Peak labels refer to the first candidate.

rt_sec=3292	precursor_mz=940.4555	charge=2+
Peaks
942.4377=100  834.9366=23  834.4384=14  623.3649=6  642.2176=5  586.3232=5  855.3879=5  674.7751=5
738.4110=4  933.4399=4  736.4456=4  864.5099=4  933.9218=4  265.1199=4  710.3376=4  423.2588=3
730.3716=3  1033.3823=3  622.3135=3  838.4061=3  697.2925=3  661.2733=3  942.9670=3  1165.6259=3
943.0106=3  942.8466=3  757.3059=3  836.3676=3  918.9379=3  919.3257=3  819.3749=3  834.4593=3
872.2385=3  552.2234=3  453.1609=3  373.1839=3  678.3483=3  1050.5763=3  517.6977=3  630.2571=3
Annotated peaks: y5+ = 623.36, y6+ = 736.45, y7+ = 864.51, y13-H2O++ = 838.41, b6-H2O+ = 697.29, y9+ = 1165.63, b5+ = 552.22, y8+ = 1050.58
Ranked matches: {"GETYTYDWQLITHPR": "highly likely"}
Modifications: none
Calculated monoisotopic mass: 1878.8901 Da
Share of listed intensity explained: 11%
Backbone bonds with an ion: 6 of 14
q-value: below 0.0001
Protein: Dyslexia-associated protein KIAA0319-like protein (KIAA0319L, Q8IZA0)
Protein positions: 339-353
Organism: Homo sapiens
Order not fixed by the main ion series: G1-T5, I11-R15

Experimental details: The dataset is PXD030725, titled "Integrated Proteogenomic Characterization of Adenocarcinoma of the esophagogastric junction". Sample species: Homo sapiens. Recorded for this sample: material: esophagogastric junction tissue. Proteolysis was carried out with trypsin. MS instrument: autoflex.